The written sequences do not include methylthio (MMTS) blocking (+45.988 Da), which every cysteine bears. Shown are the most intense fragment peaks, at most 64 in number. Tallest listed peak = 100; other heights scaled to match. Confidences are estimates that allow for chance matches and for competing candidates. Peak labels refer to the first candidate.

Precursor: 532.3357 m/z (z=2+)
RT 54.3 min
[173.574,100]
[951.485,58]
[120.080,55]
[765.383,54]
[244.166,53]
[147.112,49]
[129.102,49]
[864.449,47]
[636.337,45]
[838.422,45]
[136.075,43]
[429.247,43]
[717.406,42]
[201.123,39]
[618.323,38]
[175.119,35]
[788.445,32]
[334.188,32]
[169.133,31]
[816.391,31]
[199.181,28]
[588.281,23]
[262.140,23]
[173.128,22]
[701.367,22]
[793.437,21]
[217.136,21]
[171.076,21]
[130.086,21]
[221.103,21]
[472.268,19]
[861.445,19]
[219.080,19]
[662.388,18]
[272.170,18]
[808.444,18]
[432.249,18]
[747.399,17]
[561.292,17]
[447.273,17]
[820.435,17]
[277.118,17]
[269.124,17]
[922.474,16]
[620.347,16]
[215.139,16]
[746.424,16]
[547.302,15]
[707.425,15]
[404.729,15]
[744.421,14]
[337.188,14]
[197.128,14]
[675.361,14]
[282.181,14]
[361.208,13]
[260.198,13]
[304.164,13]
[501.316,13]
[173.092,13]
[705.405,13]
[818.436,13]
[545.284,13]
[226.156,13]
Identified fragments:
imm. F: 120.080
y1-18: 129.102
y1-17: 130.086
y1: 147.112
b2: 221.103
y2-18: 226.156
y2: 244.166
b3: 334.188
b4: 447.273
b6: 707.425
Peptide candidates: {"T(-h2o)HILLFLPK": "85%"}
PTMs: dehydration on T1
Molecular formula: C54H86N12O10
Precursor error: -2.0 ppm
Explained intensity: 19%
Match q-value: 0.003
Protein: Protein disulfide-isomerase (P4hb, P09103)
Order not fixed by the main ion series: T1-H2, L5-F6

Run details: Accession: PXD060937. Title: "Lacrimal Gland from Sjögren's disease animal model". Species of origin: Mus musculus. The study compares the lacrimal gland proteome of a mouse model of Sjögren's disease and aqueous-deficient dry eye with wild-type control mice. Lacrimal glands from 38-week-old male NOD-derived NOR/LtJ mice and age- and sex-matched BALB/c controls were analysed by label-free quantitative proteomics. Conditions of this sample: material: lacrimal gland; strain: BALB/c; health: healthy control; time: 38 weeks of age; extract: urea lysate, S-Trap tryptic digest. Peptides were generated by digestion with trypsin. Precursors were fragmented using HCD; instrument: Orbitrap Fusion ETD.